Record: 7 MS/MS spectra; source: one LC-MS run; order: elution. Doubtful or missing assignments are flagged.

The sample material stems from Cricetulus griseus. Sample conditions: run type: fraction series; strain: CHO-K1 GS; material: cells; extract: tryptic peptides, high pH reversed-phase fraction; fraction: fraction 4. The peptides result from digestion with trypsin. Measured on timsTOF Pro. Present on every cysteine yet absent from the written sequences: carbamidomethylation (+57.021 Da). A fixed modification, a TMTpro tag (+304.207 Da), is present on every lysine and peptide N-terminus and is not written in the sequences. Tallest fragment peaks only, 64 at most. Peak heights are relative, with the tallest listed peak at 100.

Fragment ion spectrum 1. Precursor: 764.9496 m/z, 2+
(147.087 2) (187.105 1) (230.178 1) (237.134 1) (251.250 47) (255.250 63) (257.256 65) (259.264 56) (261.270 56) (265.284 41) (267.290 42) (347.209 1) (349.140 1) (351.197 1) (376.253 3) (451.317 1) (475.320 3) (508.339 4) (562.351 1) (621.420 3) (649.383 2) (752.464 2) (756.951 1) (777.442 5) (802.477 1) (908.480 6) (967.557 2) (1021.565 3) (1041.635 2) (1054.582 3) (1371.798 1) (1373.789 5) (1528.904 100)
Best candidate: AVSSQMIGK (probable)
PTMs: only the fixed ones; Bonds covered: 8 of 8; Neutral mass: 1527.885 Da; Residues the ladder does not order: none
Interpreted peaks:
(147.087 2)[n/a] (187.105 1)[n/a] (230.178 1)[n/a] (237.134 1)[n/a] (251.250 47)[n/a] (255.250 63)[n/a] (257.256 65)[n/a] (259.264 56)[n/a] (261.270 56)[n/a] (265.284 41)[n/a] (267.290 42)[n/a] (347.209 1)[n/a] (349.140 1)[n/a] (351.197 1)[n/a] (376.253 3)[b1+] (451.317 1)[y1+] (475.320 3)[b2+] (508.339 4)[y2+] (562.351 1)[b3+] (621.420 3)[y3+] (649.383 2)[b4+] (752.464 2)[y4+] (756.951 1)[n/a] (777.442 5)[b5+] (802.477 1)[n/a] (908.480 6)[b6+] (967.557 2)[y6+] (1021.565 3)[b7+] (1041.635 2)[n/a] (1054.582 3)[y7+] (1371.798 1)[n/a] (1373.789 5)[n/a] (1528.904 100)[prec+]

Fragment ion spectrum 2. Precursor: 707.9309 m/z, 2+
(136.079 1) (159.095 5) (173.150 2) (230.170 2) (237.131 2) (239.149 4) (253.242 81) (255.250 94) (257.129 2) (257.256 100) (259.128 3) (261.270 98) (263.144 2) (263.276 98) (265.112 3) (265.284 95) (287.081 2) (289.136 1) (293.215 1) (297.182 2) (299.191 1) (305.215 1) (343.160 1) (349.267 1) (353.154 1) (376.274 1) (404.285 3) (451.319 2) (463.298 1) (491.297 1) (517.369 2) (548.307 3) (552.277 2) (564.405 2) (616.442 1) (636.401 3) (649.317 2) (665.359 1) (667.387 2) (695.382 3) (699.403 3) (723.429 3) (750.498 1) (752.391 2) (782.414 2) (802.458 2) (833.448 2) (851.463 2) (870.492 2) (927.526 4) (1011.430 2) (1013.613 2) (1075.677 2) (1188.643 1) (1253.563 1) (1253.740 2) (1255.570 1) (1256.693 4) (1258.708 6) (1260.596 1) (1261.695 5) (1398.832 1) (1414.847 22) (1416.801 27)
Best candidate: SCISVLK (possible) or SCISVIK (possible)
Neutral mass: 1413.847 Da
Interpreted peaks, taking the likeliest candidate:
(136.079 1)[n/a] (159.095 5)[n/a] (173.150 2)[n/a] (230.170 2)[n/a] (237.131 2)[n/a] (239.149 4)[n/a] (253.242 81)[n/a] (255.250 94)[n/a] (257.129 2)[n/a] (257.256 100)[n/a] (259.128 3)[n/a] (261.270 98)[n/a] (263.144 2)[n/a] (263.276 98)[n/a] (265.112 3)[n/a] (265.284 95)[n/a] (287.081 2)[n/a] (289.136 1)[n/a] (293.215 1)[n/a] (297.182 2)[n/a] (299.191 1)[n/a] (305.215 1)[intact tag] (343.160 1)[n/a] (349.267 1)[n/a] (353.154 1)[n/a] (376.274 1)[n/a] (404.285 3)[n/a] (451.319 2)[y1+] (463.298 1)[n/a] (491.297 1)[n/a] (517.369 2)[n/a] (548.307 3)[n/a] (552.277 2)[b2+] (564.405 2)[y2+] (616.442 1)[n/a] (636.401 3)[n/a] (649.317 2)[n/a] (665.359 1)[b3+] (667.387 2)[n/a] (695.382 3)[n/a] (699.403 3)[n/a] (723.429 3)[n/a] (750.498 1)[y4+] (752.391 2)[b4+] (782.414 2)[n/a] (802.458 2)[n/a] (833.448 2)[b5-H2O+] (851.463 2)[b5+] (870.492 2)[n/a] (927.526 4)[n/a] (1011.430 2)[n/a] (1013.613 2)[n/a] (1075.677 2)[n/a] (1188.643 1)[n/a] (1253.563 1)[n/a] (1253.740 2)[n/a] (1255.570 1)[n/a] (1256.693 4)[n/a] (1258.708 6)[n/a] (1260.596 1)[n/a] (1261.695 5)[n/a] (1398.832 1)[n/a] (1414.847 22)[prec+] (1416.801 27)[n/a]

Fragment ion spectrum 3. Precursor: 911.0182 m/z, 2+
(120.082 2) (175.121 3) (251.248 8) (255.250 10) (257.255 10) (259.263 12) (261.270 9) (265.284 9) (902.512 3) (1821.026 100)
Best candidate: QVNFQGQQVSLIR (possible)
Neutral mass: 1820.022 Da
Interpreted peaks:
(120.082 2)[imm. F] (175.121 3)[y1+] (251.248 8)[n/a] (255.250 10)[n/a] (257.255 10)[n/a] (259.263 12)[n/a] (261.270 9)[n/a] (265.284 9)[n/a] (902.512 3)[prec-NH3++] (1821.026 100)[prec+]

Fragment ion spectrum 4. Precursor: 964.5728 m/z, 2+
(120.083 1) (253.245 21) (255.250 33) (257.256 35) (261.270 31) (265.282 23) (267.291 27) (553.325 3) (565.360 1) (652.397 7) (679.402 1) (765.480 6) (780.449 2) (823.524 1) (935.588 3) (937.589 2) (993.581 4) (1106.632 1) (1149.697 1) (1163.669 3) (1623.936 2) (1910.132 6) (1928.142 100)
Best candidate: TFVIGIGGVTNGGK (probable)
PTMs: only the fixed ones; Bonds covered: 8 of 13; Neutral mass: 1927.131 Da; Residues the ladder does not order: T1-F2, G7-V9, G12-K14
Interpreted peaks:
(120.083 1)[imm. F] (253.245 21)[n/a] (255.250 33)[n/a] (257.256 35)[n/a] (261.270 31)[n/a] (265.282 23)[n/a] (267.291 27)[n/a] (553.325 3)[b2+] (565.360 1)[y3+] (652.397 7)[b3+] (679.402 1)[y4+] (765.480 6)[b4+] (780.449 2)[y5+] (823.524 1)[n/a] (935.588 3)[b6+] (937.589 2)[n/a] (993.581 4)[n/a] (1106.632 1)[y9+] (1149.697 1)[n/a] (1163.669 3)[y10+] (1623.936 2)[n/a] (1910.132 6)[n/a] (1928.142 100)[prec+]

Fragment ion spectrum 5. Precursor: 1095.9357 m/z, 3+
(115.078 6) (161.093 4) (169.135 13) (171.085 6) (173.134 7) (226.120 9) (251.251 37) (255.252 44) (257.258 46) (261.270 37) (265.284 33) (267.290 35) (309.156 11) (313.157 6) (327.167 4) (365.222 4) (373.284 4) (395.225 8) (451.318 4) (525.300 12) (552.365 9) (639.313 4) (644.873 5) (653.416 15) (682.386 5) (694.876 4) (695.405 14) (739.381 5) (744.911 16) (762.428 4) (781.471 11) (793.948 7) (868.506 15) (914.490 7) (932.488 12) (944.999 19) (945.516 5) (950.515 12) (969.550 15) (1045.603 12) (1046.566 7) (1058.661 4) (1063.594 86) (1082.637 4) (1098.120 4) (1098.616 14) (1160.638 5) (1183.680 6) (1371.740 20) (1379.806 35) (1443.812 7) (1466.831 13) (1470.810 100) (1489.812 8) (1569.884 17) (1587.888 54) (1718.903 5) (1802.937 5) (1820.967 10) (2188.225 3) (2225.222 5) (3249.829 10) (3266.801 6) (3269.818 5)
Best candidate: TTPSATSLPQTVVMTSPVTLTSQTTK (confident)
PTMs: only the fixed ones; Bonds covered: 15 of 25; Neutral mass: 3284.785 Da; Residues the ladder does not order: T1-A5, T6-S7, Q10-V13, M14-T15, P17-V18
Interpreted peaks:
(115.078 6)[n/a] (161.093 4)[n/a] (169.135 13)[n/a] (171.085 6)[n/a] (173.134 7)[n/a] (226.120 9)[internal PQ] (251.251 37)[n/a] (255.252 44)[n/a] (257.258 46)[n/a] (261.270 37)[n/a] (265.284 33)[n/a] (267.290 35)[n/a] (309.156 11)[internal PQT-H2O] (313.157 6)[n/a] (327.167 4)[internal PQT] (365.222 4)[n/a] (373.284 4)[n/a] (395.225 8)[n/a] (451.318 4)[y1+] (525.300 12)[internal PQTVV] (552.365 9)[y2+] (639.313 4)[n/a] (644.873 5)[n/a] (653.416 15)[y3+] (682.386 5)[n/a] (694.876 4)[n/a] (695.405 14)[n/a] (739.381 5)[n/a] (744.911 16)[n/a] (762.428 4)[b5+] (781.471 11)[y4+] (793.948 7)[n/a] (868.506 15)[y5+] (914.490 7)[n/a] (932.488 12)[b7-H2O+] (944.999 19)[n/a] (945.516 5)[n/a] (950.515 12)[b7+] (969.550 15)[y6+] (1045.603 12)[n/a] (1046.566 7)[n/a] (1058.661 4)[n/a] (1063.594 86)[b8+] (1082.637 4)[y7+] (1098.120 4)[n/a] (1098.616 14)[n/a] (1160.638 5)[b9+] (1183.680 6)[y8+] (1371.740 20)[b11-H2O+] (1379.806 35)[y10+] (1443.812 7)[n/a] (1466.831 13)[y11+] (1470.810 100)[b12-H2O+] (1489.812 8)[n/a] (1569.884 17)[b13-H2O+] (1587.888 54)[b13+] (1718.903 5)[n/a] (1802.937 5)[b15-NH3+] (1820.967 10)[n/a] (2188.225 3)[n/a] (2225.222 5)[n/a] (3249.829 10)[n/a] (3266.801 6)[n/a] (3269.818 5)[n/a]

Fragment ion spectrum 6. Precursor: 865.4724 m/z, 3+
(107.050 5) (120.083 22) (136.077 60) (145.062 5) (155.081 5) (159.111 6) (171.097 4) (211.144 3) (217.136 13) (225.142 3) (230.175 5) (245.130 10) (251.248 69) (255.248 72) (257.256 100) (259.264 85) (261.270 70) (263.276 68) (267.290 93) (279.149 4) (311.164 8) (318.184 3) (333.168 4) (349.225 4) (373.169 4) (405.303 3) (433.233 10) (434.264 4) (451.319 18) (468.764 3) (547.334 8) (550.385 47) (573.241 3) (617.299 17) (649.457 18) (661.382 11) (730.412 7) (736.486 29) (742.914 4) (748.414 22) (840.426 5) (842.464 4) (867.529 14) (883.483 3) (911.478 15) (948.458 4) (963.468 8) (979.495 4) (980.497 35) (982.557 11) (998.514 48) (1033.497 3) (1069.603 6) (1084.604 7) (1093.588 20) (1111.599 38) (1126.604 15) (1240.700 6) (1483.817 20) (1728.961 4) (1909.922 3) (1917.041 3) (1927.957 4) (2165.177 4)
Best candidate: ELNSYSIPFLGSDMSVVK (confident)
PTMs: only the fixed ones; Bonds covered: 15 of 17; Neutral mass: 2593.395 Da; Residues the ladder does not order: P8-L10
Interpreted peaks:
(107.050 5)[n/a] (120.083 22)[imm. F] (136.077 60)[imm. Y] (145.062 5)[n/a] (155.081 5)[n/a] (159.111 6)[n/a] (171.097 4)[n/a] (211.144 3)[n/a] (217.136 13)[n/a] (225.142 3)[n/a] (230.175 5)[n/a] (245.130 10)[n/a] (251.248 69)[n/a] (255.248 72)[n/a] (257.256 100)[n/a] (259.264 85)[n/a] (261.270 70)[n/a] (263.276 68)[n/a] (267.290 93)[n/a] (279.149 4)[n/a] (311.164 8)[n/a] (318.184 3)[n/a] (333.168 4)[n/a] (349.225 4)[n/a] (373.169 4)[internal LGSD] (405.303 3)[n/a] (433.233 10)[n/a] (434.264 4)[b1+] (451.319 18)[y1+] (468.764 3)[n/a] (547.334 8)[b2+] (550.385 47)[y2+] (573.241 3)[n/a] (617.299 17)[n/a] (649.457 18)[y3+] (661.382 11)[b3+] (730.412 7)[b4-H2O+] (736.486 29)[y4+] (742.914 4)[n/a] (748.414 22)[b4+] (840.426 5)[n/a] (842.464 4)[y13++] (867.529 14)[y5+] (883.483 3)[a5+] (911.478 15)[b5+] (948.458 4)[n/a] (963.468 8)[n/a] (979.495 4)[n/a] (980.497 35)[b6-H2O+] (982.557 11)[y6+] (998.514 48)[b6+] (1033.497 3)[n/a] (1069.603 6)[y7+] (1084.604 7)[n/a] (1093.588 20)[b7-H2O+] (1111.599 38)[b7+] (1126.604 15)[y8+] (1240.700 6)[n/a] (1483.817 20)[y11+] (1728.961 4)[n/a] (1909.922 3)[n/a] (1917.041 3)[n/a] (1927.957 4)[b15-H2O+] (2165.177 4)[n/a]

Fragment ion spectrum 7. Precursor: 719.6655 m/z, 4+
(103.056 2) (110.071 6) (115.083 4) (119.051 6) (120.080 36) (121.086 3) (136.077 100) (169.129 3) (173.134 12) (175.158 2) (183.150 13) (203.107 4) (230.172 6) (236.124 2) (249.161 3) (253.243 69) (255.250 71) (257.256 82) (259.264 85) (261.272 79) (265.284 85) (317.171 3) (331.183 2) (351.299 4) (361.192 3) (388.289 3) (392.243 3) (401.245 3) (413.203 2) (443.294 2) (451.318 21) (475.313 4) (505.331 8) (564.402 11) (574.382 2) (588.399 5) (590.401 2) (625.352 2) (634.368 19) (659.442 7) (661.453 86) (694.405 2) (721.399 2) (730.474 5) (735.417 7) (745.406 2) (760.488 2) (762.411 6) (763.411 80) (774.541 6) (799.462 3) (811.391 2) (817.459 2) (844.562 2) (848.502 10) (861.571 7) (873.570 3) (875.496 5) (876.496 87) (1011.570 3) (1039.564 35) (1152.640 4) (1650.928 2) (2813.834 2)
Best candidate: GLIAAICAGPTALLAHEIGFGSK (probable)
PTMs: only the fixed ones; Bonds covered: 7 of 22; Neutral mass: 2874.633 Da; Residues the ladder does not order: G1-L2, I6-L14, A15-I18, G19-S22
Interpreted peaks:
(103.056 2)[n/a] (110.071 6)[imm. H] (115.083 4)[n/a] (119.051 6)[n/a] (120.080 36)[imm. F] (121.086 3)[n/a] (136.077 100)[n/a] (169.129 3)[n/a] (173.134 12)[n/a] (175.158 2)[n/a] (183.150 13)[n/a] (203.107 4)[n/a] (230.172 6)[n/a] (236.124 2)[n/a] (249.161 3)[n/a] (253.243 69)[n/a] (255.250 71)[n/a] (257.256 82)[n/a] (259.264 85)[n/a] (261.272 79)[n/a] (265.284 85)[n/a] (317.171 3)[n/a] (331.183 2)[n/a] (351.299 4)[n/a] (361.192 3)[n/a] (388.289 3)[n/a] (392.243 3)[n/a] (401.245 3)[n/a] (413.203 2)[n/a] (443.294 2)[n/a] (451.318 21)[y1+] (475.313 4)[b2+] (505.331 8)[n/a] (564.402 11)[n/a] (574.382 2)[n/a] (588.399 5)[b3+] (590.401 2)[n/a] (625.352 2)[y9++] (634.368 19)[n/a] (659.442 7)[b4+] (661.453 86)[n/a] (694.405 2)[n/a] (721.399 2)[n/a] (730.474 5)[b5+] (735.417 7)[n/a] (745.406 2)[n/a] (760.488 2)[n/a] (762.411 6)[n/a] (763.411 80)[y20+++] (774.541 6)[n/a] (799.462 3)[y5+] (811.391 2)[n/a] (817.459 2)[n/a] (844.562 2)[n/a] (848.502 10)[n/a] (861.571 7)[n/a] (873.570 3)[n/a] (875.496 5)[n/a] (876.496 87)[n/a] (1011.570 3)[n/a] (1039.564 35)[n/a] (1152.640 4)[n/a] (1650.928 2)[n/a] (2813.834 2)[n/a]